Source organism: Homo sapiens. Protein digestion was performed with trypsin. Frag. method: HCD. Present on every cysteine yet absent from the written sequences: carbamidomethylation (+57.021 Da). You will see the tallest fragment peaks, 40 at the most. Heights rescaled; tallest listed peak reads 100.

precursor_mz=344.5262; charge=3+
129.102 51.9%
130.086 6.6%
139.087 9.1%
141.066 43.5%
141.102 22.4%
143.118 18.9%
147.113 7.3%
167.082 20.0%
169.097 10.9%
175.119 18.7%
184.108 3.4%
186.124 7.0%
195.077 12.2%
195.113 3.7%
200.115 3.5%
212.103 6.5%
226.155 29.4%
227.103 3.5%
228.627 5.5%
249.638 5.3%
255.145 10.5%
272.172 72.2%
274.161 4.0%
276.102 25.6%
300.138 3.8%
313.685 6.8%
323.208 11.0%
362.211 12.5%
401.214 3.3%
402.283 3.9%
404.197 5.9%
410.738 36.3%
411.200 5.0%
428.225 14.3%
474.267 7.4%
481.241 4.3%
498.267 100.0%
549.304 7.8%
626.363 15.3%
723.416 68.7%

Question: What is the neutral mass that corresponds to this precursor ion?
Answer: 1030.557 Da, where the mass equals 3 times (m/z − 1.00728).

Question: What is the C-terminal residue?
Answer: It is arginine (R).

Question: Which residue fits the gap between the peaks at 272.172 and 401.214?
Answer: The gap comes to 129.042. The residue that fits is glutamate (E), residue mass 129.043.

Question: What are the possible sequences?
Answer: [Carbamyl]-PAPPKPEPR
Estimated confidence: 99%

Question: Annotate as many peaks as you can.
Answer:
175.12 y1
272.17 y2
401.21 y3
498.27 y4
249.64 y4^2
626.36 y5
313.69 y5^2
723.42 y6
362.21 y6^2
410.74 y7^2
274.16 y7^3
141.07 b1
212.10 b2
255.15 y2-NH3
481.24 y4-NH3
184.11 a2
141.10 internal-AP-CO
169.10 internal-AP
195.11 internal-PP
226.16 internal-PK
227.10 internal-PE
323.21 internal-PPK
549.30 internal-PPKPE